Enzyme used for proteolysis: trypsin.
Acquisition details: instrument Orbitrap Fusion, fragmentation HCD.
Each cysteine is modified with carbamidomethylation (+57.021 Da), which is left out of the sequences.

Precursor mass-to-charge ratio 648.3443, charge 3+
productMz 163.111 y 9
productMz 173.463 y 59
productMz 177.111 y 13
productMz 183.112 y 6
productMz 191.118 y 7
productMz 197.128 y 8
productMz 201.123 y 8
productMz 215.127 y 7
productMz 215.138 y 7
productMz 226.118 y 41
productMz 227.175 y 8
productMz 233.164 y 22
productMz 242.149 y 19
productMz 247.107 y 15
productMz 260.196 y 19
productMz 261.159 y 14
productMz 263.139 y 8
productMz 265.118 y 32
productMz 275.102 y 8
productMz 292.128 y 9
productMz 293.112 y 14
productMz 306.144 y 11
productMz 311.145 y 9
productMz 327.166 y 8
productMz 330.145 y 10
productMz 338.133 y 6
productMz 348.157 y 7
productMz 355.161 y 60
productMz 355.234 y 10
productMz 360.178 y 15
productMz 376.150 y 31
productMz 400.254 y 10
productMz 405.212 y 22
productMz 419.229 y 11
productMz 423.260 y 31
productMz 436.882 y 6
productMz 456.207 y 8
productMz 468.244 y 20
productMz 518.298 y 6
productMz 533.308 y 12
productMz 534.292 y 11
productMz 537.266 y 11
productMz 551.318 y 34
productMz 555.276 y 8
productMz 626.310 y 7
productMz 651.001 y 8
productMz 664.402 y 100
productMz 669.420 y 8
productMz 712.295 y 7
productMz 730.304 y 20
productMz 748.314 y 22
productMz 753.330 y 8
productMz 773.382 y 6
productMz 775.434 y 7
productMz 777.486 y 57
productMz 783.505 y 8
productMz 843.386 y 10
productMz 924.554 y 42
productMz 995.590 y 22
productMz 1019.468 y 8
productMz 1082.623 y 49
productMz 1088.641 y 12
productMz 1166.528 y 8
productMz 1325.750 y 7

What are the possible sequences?
EYTPQEISAFILQYIK
Match confidence: 0.99
Not ruled out: n/a

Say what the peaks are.
internal IS-H2O = 183.112, internal IS = 201.123, internal PQ = 226.118, internal IL = 227.175, internal FI-CO = 233.164, internal LQ = 242.149, y2 = 260.196, internal FI = 261.159, a2 = 265.118, b2-H2O = 275.102, internal QY = 292.128, b2 = 293.112, internal SAF = 306.144, internal TPQ = 327.166, internal PQE = 355.161, internal ILQ = 355.234, b3-H2O = 376.150, internal LQY = 405.212, internal ISAF = 419.229, y3 = 423.260, internal TPQE = 456.207, internal PQEI = 468.244, internal ILQY = 518.298, y4-H2O = 533.308, y4-NH3 = 534.292, y4 = 551.318, internal PQEIS = 555.276, internal PQEISA = 626.310, y5 = 664.402, b6-H2O = 730.304, b6 = 748.314, y13^2 = 775.434, y6 = 777.486, b7-H2O = 843.386, y7 = 924.554, y8 = 995.590, b9 = 1019.468, y9 = 1082.623, b10 = 1166.528

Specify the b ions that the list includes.
b2, b6, b9 and b10.